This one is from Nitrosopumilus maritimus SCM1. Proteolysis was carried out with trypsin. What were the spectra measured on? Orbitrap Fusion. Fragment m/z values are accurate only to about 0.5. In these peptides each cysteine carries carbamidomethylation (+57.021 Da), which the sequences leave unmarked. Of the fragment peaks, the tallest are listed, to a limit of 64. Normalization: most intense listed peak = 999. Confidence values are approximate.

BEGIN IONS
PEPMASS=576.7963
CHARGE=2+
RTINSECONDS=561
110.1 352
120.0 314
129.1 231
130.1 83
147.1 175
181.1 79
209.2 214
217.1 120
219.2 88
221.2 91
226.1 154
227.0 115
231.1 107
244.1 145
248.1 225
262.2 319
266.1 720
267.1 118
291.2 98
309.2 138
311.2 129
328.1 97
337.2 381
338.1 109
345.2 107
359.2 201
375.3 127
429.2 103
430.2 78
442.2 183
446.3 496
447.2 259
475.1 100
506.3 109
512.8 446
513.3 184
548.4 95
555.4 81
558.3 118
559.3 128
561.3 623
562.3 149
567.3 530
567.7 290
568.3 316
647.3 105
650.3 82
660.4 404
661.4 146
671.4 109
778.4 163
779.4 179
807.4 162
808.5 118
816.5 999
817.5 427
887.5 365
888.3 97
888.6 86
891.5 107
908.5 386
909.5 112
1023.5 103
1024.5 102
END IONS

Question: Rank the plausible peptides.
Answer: GAHAPNVMIDK - high, 99%

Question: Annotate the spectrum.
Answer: 147.1: y1 | 262.2: y2 | 375.3: y3 | 506.3: y4 | 816.5: y7 | 887.5: y8 | 512.8: y9(2+) | 266.1: b3 | 337.2: b4 | 647.3: b7 | 778.4: b8 | 891.5: b9 | 446.3: b9(2+) | 248.1: b3-H2O | 309.2: a4 | 129.1: b2 or y1-H2O | 548.4: y10(2+) or b6 | 567.7: precursor-H2O(2+) | 110.1: imm. H | 817.5: y7 iso1

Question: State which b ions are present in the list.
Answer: b3, b4, b7, b8 and b9.